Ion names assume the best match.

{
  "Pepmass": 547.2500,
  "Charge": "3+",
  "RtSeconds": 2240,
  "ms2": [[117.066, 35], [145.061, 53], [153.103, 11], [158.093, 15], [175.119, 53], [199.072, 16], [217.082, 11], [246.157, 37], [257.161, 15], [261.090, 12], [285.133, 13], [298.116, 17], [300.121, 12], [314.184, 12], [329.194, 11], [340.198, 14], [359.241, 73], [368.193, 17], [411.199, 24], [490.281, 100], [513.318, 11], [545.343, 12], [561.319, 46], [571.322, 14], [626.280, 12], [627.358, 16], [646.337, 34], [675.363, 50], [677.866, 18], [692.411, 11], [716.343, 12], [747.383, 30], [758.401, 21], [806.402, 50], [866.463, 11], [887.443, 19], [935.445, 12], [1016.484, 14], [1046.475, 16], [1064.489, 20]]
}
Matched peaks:
- 175.119: y1 +R
- 246.157: y2 +A
- 359.241: y3 +L
- 490.281: y4 +M
- 561.319: y5 +A
- 675.363: y6 +N
- 806.402: y7 +M
- 935.445: y8 +E
- 1064.489: y9 +E
- 145.061: b2 +SG
- 158.093: y1-NH3
- 1046.475: y9-H2O
- 298.116: b5-H2O
- 411.199: b6-H2O
- 117.066: a2
- 261.090: int(EM)
Plausible peptides:
#1 SGGGGLM(+15.99)EEMNAMLAR: 0.99
Mods: oxidation on M7; Theoretical neutral mass: 1638.7164 Da; Share of listed intensity explained: 62%; Bond coverage: 10 of 15; Taxon: Homo sapiens

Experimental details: The sample comes from Homo sapiens. Protein digestion was performed with trypsin. How were the ions fragmented? By HCD.